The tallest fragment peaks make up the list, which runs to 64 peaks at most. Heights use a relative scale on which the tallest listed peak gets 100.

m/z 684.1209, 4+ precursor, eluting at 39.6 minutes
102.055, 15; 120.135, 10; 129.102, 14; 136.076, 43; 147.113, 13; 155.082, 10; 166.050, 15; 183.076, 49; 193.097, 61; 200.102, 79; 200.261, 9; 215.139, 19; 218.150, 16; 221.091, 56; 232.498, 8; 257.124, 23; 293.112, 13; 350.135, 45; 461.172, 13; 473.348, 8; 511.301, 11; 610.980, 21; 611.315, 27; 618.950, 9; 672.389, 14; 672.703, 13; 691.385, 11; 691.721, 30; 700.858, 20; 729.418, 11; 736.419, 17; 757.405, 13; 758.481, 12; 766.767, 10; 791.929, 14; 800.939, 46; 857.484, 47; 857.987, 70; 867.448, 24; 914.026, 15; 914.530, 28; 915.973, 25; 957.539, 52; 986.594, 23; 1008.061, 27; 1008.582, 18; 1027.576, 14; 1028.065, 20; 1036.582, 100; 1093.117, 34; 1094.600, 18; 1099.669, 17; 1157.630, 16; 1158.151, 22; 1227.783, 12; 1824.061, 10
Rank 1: AQGYEIGTSLLEEDKIDLAKDLLAK, confident
Formula: C121H201N29O42
Calculated monoisotopic mass: 2732.4484 Da
Intensity explained: 73%
Source protein: Phosphoglycerate kinase (pgk, A0A4V1GMC8)
Neutral mass: 2732.454 Da
Order not shown by the fragments: A1-Q2, E13-D14, D17-L18, A19-L23
Ions assigned:
ion	m/z
E immonium	102.055
y1-H2O	129.102
Y immonium	136.076
y1	147.113
b2-NH3	183.076
internal GY-CO	193.097
b2	200.102
y2	218.150
internal GY	221.091
b3	257.124
internal YE	293.112
internal GYE	350.135
y18+++	672.389
y19+++	691.385
y13++	736.419
y7	758.481
y14-H2O++	791.929
y14++	800.939
y15++	857.484
y15++ isotope	857.987
y16++	914.026
y16++ isotope	914.530
y17++	957.539
y9	986.594
y18++	1008.061
y19-H2O++	1027.576
y19-NH3++	1028.065
y19++	1036.582
y20++	1093.117
y10	1099.669
y21++	1157.630
y11	1227.783

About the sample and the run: This one is from Eubacterium maltosivorans. Enzyme used for proteolysis: trypsin. Instrument = Orbitrap Exploris 480; fragmentation = HCD.